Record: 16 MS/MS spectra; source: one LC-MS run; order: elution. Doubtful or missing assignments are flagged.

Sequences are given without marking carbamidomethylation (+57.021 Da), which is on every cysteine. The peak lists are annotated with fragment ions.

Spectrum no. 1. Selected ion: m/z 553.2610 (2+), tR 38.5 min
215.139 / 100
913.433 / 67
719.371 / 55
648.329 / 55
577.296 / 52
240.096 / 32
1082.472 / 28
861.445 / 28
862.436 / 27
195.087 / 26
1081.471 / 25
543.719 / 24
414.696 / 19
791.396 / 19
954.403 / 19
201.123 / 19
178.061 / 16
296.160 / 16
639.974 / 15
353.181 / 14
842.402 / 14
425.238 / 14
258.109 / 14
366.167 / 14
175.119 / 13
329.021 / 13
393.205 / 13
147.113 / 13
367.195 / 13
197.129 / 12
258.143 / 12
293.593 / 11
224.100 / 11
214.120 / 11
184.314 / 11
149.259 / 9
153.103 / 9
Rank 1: no confident match

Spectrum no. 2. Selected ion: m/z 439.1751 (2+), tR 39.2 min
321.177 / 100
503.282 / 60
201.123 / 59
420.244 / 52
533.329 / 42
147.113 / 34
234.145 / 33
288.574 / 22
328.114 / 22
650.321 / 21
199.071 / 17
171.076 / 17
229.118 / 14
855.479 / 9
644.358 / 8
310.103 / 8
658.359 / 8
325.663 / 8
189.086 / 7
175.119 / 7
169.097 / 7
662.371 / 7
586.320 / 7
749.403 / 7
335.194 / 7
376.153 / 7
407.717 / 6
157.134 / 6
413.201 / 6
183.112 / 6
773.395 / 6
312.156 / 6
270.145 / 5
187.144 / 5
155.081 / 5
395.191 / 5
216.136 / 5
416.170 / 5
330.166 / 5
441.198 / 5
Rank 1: unidentified

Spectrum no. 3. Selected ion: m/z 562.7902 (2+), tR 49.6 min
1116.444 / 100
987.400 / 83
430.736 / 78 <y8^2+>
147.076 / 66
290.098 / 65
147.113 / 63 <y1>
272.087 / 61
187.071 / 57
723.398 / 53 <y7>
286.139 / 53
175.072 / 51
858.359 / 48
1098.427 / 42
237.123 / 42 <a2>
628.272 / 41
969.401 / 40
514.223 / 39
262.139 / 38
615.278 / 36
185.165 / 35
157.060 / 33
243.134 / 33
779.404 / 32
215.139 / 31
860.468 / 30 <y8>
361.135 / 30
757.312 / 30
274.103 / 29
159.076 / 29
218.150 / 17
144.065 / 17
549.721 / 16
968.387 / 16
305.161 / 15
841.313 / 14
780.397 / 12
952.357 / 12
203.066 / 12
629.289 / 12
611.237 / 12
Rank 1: TYHGGLSYVK (low)

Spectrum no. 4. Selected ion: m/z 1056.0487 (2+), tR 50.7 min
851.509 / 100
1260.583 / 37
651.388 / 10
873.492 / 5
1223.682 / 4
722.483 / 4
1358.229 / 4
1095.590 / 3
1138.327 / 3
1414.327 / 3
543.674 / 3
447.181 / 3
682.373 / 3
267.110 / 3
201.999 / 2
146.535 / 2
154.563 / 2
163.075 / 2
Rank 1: unknown

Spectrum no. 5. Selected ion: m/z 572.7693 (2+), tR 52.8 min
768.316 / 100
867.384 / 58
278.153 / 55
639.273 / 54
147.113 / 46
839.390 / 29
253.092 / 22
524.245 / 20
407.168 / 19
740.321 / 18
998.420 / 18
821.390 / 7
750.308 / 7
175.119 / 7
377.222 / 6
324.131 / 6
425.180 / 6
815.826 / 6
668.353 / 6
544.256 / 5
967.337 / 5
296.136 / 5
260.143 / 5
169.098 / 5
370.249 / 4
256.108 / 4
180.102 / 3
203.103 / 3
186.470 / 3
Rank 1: none found

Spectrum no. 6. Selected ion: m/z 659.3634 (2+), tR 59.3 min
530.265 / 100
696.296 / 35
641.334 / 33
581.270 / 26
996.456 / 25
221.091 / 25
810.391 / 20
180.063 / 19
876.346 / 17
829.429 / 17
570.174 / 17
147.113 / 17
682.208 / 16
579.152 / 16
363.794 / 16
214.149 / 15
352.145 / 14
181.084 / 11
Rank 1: unidentified

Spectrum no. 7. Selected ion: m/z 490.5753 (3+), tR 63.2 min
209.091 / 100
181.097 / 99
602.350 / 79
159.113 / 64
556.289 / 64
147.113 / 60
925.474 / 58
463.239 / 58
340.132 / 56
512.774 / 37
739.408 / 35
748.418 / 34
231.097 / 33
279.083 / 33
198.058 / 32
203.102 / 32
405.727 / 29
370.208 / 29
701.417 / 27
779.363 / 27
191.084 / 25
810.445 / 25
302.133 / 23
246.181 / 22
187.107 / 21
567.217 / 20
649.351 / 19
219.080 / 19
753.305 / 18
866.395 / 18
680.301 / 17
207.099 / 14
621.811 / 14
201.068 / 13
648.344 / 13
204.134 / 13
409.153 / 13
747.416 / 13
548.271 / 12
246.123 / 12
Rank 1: unknown

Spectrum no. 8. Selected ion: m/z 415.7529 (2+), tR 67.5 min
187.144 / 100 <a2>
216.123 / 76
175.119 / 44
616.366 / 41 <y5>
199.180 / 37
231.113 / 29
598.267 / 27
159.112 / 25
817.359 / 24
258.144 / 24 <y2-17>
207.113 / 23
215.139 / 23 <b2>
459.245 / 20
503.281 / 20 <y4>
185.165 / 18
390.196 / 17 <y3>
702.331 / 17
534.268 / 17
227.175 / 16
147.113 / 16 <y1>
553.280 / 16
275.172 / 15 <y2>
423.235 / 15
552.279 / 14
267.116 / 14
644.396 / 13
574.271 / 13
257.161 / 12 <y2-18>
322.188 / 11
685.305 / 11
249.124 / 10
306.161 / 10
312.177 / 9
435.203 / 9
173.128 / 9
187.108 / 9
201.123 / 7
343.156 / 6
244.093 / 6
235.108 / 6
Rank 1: TLLLDQK (fairly high)
Error: +0.4 ppm
Further peaks fit a co-eluting peptide: ILVTDQDFHR (3+, m/z 415.22): 175.119 [y1] | 227.175 [b2] | 312.177 [y2] | 459.245 [y3] | 574.271 [y4] | 702.331 [y5] | 817.359 [y6]

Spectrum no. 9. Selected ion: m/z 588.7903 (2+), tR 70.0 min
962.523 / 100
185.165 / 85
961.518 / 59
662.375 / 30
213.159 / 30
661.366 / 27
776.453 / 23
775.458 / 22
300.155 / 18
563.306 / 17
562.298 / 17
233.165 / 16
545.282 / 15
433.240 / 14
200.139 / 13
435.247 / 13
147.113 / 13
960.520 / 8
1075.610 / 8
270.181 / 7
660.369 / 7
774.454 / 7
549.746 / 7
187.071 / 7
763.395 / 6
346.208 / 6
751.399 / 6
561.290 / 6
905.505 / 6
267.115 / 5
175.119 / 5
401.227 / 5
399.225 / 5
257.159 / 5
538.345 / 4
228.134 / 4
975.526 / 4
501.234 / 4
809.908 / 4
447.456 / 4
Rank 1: no peptide assigned

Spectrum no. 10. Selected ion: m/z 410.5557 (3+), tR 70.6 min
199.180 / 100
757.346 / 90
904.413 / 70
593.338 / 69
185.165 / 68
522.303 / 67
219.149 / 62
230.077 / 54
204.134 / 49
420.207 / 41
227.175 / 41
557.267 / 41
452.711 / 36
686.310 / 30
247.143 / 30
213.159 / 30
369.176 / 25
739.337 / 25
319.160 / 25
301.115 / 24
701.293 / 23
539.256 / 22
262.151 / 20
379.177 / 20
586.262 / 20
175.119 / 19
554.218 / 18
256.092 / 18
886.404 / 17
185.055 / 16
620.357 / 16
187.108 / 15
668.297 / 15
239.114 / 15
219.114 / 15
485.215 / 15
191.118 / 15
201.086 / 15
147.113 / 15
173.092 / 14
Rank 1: unassigned

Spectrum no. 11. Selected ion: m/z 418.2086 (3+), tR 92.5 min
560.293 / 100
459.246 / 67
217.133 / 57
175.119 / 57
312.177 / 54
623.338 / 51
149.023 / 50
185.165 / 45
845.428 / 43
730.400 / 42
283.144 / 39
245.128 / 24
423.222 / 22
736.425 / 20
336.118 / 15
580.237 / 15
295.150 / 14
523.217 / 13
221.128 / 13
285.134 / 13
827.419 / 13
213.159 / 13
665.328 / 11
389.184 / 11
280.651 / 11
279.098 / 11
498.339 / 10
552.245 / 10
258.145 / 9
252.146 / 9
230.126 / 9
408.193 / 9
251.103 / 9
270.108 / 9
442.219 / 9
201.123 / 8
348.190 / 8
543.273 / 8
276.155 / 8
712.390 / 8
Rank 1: none found

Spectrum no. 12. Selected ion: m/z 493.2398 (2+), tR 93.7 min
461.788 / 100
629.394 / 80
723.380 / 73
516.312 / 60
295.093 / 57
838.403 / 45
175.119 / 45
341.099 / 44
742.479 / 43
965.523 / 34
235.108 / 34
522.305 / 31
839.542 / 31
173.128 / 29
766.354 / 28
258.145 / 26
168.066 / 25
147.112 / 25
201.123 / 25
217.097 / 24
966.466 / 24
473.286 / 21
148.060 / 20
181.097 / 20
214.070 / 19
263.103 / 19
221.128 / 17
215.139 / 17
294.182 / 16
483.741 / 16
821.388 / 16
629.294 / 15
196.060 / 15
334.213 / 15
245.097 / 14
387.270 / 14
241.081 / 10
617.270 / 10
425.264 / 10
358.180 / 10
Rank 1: not identified
Seems to contain ions of: M(+15.99)PLIEVIR (2+, m/z 493.79): 175.119 [y1] | 245.097 [b2] | 358.180 [b3] | 387.270 [y3] | 516.312 [y4] | 629.394 [y5] | 742.479 [y6]

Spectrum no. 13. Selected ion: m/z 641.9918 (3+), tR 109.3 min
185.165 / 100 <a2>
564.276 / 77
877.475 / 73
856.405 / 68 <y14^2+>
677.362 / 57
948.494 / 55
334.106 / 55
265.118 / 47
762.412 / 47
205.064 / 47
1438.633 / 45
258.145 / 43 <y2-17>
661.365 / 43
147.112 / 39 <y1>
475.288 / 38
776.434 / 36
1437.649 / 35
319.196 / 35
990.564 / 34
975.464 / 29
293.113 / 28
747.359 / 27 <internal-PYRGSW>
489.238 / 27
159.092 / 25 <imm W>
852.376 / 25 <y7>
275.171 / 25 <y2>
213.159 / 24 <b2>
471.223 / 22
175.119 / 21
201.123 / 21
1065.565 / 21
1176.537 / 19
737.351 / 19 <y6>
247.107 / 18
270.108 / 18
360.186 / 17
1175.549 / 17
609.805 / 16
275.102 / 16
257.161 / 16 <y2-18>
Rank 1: VIPYRGSWLDAEFDQK (fairly high)
Error: +0.5 ppm

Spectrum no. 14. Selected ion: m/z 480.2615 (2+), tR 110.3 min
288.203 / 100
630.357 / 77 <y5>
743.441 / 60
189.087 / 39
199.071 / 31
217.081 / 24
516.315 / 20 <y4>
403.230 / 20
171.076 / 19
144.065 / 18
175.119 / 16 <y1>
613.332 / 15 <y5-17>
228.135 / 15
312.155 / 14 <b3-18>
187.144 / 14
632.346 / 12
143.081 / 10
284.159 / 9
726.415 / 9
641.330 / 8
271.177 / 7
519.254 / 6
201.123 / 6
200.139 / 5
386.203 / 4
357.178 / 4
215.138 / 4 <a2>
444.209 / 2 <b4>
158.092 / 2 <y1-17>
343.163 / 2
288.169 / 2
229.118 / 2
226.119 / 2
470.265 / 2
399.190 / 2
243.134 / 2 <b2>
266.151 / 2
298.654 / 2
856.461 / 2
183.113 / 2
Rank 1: ELSNVIER (low); else ELSNIVER (very low); else ELSNVEIR (very low)
The order of two neighbouring residues is in doubt.

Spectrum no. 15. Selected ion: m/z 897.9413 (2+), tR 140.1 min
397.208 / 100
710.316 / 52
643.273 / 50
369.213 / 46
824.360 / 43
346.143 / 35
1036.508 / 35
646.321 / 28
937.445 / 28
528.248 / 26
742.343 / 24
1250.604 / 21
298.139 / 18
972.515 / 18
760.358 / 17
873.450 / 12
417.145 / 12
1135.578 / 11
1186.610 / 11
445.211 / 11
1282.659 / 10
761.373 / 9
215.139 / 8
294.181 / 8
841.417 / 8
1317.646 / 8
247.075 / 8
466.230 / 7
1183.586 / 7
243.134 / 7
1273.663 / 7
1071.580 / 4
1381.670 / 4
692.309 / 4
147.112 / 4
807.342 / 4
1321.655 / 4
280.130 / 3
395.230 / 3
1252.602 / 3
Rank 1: no confident match

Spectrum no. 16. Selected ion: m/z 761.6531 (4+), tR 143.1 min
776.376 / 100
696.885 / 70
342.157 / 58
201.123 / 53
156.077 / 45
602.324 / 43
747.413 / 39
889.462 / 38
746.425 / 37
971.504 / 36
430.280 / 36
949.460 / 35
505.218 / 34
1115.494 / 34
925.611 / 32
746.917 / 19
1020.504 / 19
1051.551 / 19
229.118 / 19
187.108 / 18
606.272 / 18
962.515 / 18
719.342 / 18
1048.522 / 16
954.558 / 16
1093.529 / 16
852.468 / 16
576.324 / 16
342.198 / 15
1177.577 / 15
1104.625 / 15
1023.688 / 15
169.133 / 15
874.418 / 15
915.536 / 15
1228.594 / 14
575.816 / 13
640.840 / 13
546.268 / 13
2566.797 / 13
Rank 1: no reliable match

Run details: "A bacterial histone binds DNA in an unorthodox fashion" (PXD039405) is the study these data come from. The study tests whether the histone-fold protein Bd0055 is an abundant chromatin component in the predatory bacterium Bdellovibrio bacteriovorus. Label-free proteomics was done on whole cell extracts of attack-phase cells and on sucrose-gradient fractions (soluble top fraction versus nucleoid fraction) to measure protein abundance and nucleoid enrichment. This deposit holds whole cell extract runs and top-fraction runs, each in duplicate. Sample details: organism: Bdellovibrio bacteriovorus; material: cells; extract: whole cell extract; method: Q Exactive, HCD, 120 min gradient. Proteins were subjected to digestion with trypsin. Fragmentation technique: HCD.